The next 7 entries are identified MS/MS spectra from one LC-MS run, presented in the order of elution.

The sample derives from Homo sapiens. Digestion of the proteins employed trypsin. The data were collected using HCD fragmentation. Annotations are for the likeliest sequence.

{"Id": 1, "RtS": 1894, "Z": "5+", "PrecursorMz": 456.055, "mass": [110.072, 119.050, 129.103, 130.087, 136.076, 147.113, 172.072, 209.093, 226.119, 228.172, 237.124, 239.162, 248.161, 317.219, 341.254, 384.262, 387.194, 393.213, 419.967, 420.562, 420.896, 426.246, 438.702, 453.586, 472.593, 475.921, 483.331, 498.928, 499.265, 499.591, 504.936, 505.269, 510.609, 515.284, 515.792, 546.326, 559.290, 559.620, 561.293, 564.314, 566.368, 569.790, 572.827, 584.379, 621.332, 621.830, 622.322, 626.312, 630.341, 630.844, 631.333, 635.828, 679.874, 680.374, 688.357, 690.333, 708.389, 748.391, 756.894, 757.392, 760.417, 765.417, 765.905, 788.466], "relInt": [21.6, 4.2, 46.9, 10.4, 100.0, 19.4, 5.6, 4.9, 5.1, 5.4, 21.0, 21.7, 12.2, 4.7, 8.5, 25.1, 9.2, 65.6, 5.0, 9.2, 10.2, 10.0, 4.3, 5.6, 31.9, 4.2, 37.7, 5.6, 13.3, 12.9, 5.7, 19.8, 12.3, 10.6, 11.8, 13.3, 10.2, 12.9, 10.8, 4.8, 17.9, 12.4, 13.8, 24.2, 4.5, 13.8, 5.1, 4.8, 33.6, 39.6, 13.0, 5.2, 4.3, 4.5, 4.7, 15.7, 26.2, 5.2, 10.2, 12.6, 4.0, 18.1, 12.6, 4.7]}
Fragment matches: 147.113: y1, 248.161: y2, 546.326: y5, 788.466: y7, 572.827: y10^2+, 630.341: y11^2+, 420.562: y11^3+, 679.874: y12^2+, 453.586: y12^3+, 708.389: y13^2+, 472.593: y13^3+, 510.609: y14^3+, 384.262: b4, 483.331: b5, 584.379: b6, 129.103: y1-H2O, 130.087: y1-NH3, 564.314: y10-NH3^2+, 621.332: y11-H2O^2+, 621.830: y11-NH3^2+, 756.894: y14-NH3^2+, 566.368: b6-H2O, 172.072: internal-NG, 136.076: imm Y, 420.896: y11^3+ isotope, 630.844: y11^2+ isotope, 680.374: y12^2+ isotope, 757.392: y14-NH3^2+ isotope
Possible peptides:
- KLAAVTYNGVDNNKNKGQLTK	99%
Mods: none
Molecular formula: C98H166N30O32
Calculated mass: 2275.2284 Da
Share of listed intensity explained: 58%
Source protein: Septin-7 (SEPTIN7, Q16181)

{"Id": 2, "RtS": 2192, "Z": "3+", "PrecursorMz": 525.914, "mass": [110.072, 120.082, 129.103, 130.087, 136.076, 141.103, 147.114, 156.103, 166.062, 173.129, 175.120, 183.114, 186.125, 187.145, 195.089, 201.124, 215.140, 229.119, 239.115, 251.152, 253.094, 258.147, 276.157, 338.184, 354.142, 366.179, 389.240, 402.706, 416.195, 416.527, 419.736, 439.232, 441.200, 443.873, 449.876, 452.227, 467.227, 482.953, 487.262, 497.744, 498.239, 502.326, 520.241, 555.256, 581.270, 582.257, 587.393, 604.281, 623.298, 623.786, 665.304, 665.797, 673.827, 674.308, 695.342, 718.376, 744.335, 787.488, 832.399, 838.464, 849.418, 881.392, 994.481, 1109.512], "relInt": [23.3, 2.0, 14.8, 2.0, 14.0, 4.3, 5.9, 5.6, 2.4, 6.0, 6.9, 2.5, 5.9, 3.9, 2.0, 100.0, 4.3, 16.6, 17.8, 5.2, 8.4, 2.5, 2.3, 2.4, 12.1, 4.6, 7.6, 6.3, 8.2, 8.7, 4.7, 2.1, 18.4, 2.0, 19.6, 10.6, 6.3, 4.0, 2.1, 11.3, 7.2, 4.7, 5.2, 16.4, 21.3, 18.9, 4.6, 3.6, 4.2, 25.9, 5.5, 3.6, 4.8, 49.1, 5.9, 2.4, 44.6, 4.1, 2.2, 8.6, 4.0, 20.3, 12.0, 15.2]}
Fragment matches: 175.120: y1, 338.184: y2, 452.227: y3, 581.270: y4, 744.335: y5, 881.392: y6, 441.200: y6^2+, 994.481: y7, 497.744: y7^2+, 1109.512: y8, 555.256: y8^2+, 623.786: y9^2+, 416.195: y9^3+, 674.308: y10^2+, 449.876: y10^3+, 229.119: b2, 467.227: b4, 582.257: b5, 695.342: b6, 832.399: b7, 498.239: b8^2+, 665.304: y10-H2O^2+, 665.797: y10-NH3^2+, 201.124: a2, 439.232: a4, 520.241: prec-NH3^3+, 187.145: internal-IT-CO, 215.140: internal-IT, 239.115: internal-TH, 251.152: internal-IH, 253.094: internal-HN[Deamidated], 354.142: internal-THN[Deamidated], 366.179: internal-HN[Deamidated]I, 110.072: imm H, 136.076: imm Y, 416.527: y9^3+ isotope
Possible peptides:
- DITHN[Deamidated]IHYENYR	99%
Mods: deamidation on N5
Molecular formula: C69H98N20O23
Calculated mass: 1574.7114 Da
Share of listed intensity explained: 82%
Source protein: Septin-12 (SEPTIN12, Q8IYM1)

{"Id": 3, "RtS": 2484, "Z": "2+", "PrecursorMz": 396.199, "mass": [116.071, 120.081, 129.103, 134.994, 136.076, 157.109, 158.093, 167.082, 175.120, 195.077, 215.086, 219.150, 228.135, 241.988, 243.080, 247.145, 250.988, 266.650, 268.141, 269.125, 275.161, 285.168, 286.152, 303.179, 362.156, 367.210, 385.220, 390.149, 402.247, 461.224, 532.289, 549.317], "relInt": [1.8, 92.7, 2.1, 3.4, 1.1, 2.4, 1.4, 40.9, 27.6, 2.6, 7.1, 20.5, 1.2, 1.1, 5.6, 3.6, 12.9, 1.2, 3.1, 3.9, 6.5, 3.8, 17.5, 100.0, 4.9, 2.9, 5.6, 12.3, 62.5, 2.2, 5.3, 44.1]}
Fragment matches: 175.120: y1, 303.179: y2, 402.247: y3, 549.317: y4, 275.161: y4^2+, 243.080: b2, 390.149: b3, 157.109: y1-H2O, 158.093: y1-NH3, 285.168: y2-H2O, 286.152: y2-NH3, 385.220: y3-NH3, 532.289: y4-NH3, 266.650: y4-NH3^2+, 215.086: a2, 362.156: a3, 219.150: internal-FV-CO, 228.135: internal-VQ, 247.145: internal-FV, 120.081: imm F
Possible peptides:
- [Gln->pyro-Glu]-QMFVQR	95%
Mods: cyclisation to pyroglutamate on the N-terminus
Molecular formula: C35H54N10O9S
Calculated mass: 790.3796 Da
Share of listed intensity explained: 84%

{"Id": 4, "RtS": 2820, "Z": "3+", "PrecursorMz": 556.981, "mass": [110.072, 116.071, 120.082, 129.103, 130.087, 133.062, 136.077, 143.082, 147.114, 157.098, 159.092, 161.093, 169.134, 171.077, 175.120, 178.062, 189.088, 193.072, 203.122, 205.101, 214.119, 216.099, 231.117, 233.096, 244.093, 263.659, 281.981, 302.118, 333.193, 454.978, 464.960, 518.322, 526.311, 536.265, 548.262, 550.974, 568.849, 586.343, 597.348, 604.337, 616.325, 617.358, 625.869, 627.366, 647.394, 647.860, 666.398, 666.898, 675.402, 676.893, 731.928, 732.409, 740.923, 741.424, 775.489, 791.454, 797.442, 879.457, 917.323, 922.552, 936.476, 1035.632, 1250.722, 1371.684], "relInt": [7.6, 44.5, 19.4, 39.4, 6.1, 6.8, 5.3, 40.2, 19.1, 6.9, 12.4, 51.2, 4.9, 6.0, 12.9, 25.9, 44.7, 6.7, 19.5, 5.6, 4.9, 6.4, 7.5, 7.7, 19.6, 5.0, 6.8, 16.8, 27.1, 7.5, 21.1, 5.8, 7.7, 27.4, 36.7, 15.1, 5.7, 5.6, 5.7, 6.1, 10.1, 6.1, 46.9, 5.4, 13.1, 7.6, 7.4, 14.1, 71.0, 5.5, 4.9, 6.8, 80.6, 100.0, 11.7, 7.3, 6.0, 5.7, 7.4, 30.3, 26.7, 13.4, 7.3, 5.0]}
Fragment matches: 147.114: y1, 333.193: y2, 647.394: y5, 775.489: y6, 922.552: y7, 1035.632: y8, 518.322: y8^2+, 568.849: y9^2+, 1250.722: y10, 625.869: y10^2+, 675.402: y11^2+, 740.923: y12^2+, 791.454: y13^2+, 189.088: b2, 129.103: y1-H2O, 130.087: y1-NH3, 617.358: y10-NH3^2+, 666.398: y11-H2O^2+, 666.898: y11-NH3^2+, 731.928: y12-H2O^2+, 732.409: y12-NH3^2+, 171.077: b2-H2O, 302.118: b3-H2O, 161.093: a2, 550.974: prec-H2O^3+, 203.122: internal-MV-CO, 205.101: internal-TM-CO, 214.119: internal-VN, 216.099: internal-NT, 231.117: internal-MV, 233.096: internal-TM, 120.082: imm F, 159.092: imm W, 741.424: y12^2+ isotope
Possible peptides:
- STMVNTLFKSKVWK	99%
Mods: none
Molecular formula: C77H125N19O20S
Calculated mass: 1667.9069 Da
Share of listed intensity explained: 66%
Source protein: Septin-12 (SEPTIN12, Q8IYM1)

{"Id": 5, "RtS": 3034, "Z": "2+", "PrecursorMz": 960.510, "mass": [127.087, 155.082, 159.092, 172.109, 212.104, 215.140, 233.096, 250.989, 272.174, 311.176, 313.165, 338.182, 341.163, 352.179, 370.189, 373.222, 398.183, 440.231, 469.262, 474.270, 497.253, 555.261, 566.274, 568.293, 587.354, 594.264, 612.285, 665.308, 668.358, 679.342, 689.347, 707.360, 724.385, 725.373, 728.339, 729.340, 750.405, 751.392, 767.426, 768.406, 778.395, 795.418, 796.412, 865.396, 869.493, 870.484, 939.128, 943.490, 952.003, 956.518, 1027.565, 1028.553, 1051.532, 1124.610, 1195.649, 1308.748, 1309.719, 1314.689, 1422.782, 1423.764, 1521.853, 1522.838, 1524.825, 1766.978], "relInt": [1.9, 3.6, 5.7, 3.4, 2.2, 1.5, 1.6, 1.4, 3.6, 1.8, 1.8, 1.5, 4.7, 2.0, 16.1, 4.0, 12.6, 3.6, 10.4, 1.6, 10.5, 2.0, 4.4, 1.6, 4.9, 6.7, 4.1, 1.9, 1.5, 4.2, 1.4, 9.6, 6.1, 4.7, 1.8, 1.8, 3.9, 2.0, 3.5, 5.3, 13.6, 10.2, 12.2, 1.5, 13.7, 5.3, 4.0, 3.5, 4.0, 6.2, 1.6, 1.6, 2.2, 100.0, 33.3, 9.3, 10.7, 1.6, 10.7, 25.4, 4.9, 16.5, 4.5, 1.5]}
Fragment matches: 272.174: y2, 373.222: y3, 474.270: y4, 587.354: y5, 869.493: y8, 956.518: y9, 1027.565: y10, 1124.610: y11, 1195.649: y12, 1308.748: y13, 1423.764: y14, 1522.838: y15, 155.082: b2, 212.104: b3, 398.183: b4, 497.253: b5, 612.285: b6, 725.373: b7, 796.412: b8, 1051.532: b11, 594.264: b6-H2O, 707.360: b7-H2O, 778.395: b8-H2O, 127.087: a2, 370.189: a4, 469.262: a5, 768.406: a8, 952.003: prec-NH3^2+, 215.140: internal-LT, 341.163: internal-PGW, 440.231: internal-PGWV, 555.261: internal-PGWVN[Deamidated], 159.092: imm W
Possible peptides:
- GPGWVN[Deamidated]LAPASPGQLTTPR	99%
Mods: deamidation on N6
Molecular formula: C86H134N24O26
Calculated mass: 1918.9901 Da
Share of listed intensity explained: 77%
Source protein: Septin-12 (SEPTIN12, Q8IYM1)

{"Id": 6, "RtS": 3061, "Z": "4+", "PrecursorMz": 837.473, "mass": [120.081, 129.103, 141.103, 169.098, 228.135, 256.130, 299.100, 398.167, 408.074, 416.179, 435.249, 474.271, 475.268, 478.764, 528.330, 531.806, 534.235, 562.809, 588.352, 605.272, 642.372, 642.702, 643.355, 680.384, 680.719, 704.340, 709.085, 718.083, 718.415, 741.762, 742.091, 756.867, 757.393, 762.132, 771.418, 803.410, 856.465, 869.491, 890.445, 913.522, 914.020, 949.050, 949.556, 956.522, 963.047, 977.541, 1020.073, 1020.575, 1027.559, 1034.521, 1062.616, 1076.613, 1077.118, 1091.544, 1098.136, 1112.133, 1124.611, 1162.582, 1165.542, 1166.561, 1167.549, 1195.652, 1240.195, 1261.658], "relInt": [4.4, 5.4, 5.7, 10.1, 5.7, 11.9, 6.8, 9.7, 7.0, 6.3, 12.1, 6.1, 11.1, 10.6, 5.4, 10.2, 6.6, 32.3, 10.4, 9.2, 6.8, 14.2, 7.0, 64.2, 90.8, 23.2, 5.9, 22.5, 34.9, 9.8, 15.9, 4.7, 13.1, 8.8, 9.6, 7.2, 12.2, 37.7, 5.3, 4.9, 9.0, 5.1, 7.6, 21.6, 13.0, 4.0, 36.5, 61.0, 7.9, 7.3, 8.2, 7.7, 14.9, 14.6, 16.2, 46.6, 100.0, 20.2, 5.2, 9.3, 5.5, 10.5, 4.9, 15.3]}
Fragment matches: 474.271: y4, 869.491: y8, 435.249: y8^2+, 956.522: y9, 478.764: y9^2+, 1027.559: y10, 1124.611: y11, 562.809: y11^2+, 1195.652: y12, 475.268: b8^2+, 1062.616: b9, 531.806: b9^2+, 588.352: b10^2+, 913.522: b16^2+, 963.047: b17^2+, 642.372: b17^3+, 1020.073: b18^2+, 680.384: b18^3+, 1076.613: b19^2+, 718.083: b19^3+, 1112.133: b20^2+, 741.762: b20^3+, 141.103: internal-AP-CO, 169.098: internal-AP, 228.135: internal-LN, 256.130: internal-PAS, 642.702: b17^3+ isotope, 680.719: b18^3+ isotope, 718.415: b19^3+ isotope, 742.091: b20^3+ isotope, 914.020: b16^2+ isotope, 1020.575: b18^2+ isotope, 1077.118: b19^2+ isotope
Possible peptides:
- VIRLNESHLLPRGPGWVNLAPASPGQLTTPR	90%
Mods: none
Molecular formula: C150H244N46O41
Calculated mass: 3345.8422 Da
Share of listed intensity explained: 74%
Source protein: Septin-12 (SEPTIN12, Q8IYM1)

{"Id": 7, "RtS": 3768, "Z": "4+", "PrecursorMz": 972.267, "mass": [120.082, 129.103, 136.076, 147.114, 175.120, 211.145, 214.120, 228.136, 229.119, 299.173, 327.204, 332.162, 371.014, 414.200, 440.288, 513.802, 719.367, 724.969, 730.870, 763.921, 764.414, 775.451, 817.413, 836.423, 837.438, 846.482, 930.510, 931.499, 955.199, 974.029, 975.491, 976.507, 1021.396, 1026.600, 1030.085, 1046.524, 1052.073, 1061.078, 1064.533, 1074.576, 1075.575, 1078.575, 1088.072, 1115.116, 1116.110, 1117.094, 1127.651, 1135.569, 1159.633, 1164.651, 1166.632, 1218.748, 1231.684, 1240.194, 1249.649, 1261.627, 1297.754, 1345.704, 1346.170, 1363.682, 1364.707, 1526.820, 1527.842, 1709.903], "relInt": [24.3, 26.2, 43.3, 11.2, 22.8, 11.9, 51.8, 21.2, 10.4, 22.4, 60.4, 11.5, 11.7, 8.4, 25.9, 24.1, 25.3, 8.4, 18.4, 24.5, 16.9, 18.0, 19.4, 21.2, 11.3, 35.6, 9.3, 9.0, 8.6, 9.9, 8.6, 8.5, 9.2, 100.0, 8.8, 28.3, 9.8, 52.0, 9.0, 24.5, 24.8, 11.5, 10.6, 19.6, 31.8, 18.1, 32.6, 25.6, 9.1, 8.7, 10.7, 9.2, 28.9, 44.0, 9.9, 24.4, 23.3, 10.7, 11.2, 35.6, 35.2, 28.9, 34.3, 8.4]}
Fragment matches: 175.120: y1, 1026.600: y9, 513.802: y9^2+, 1127.651: y10, 1297.754: y12, 1061.078: y21^2+, 211.145: b2, 836.423: b7, 1064.533: b9, 1135.569: b10, 1363.682: b12, 1052.073: y21-H2O^2+, 931.499: b8-H2O, 1046.524: b9-H2O, 332.162: internal-PAY, 414.200: internal-TPSQ, 120.082: imm F, 136.076: imm Y
Possible peptides:
- PIYISFDIDALDPAYAPGTGTPEIAGLTPSQALEIIR	90%
Mods: none
Molecular formula: C178H277N41O56
Calculated mass: 3885.0088 Da
Share of listed intensity explained: 35%
Source protein: Guanidino acid hydrolase, mitochondrial (AGMAT, Q9BSE5)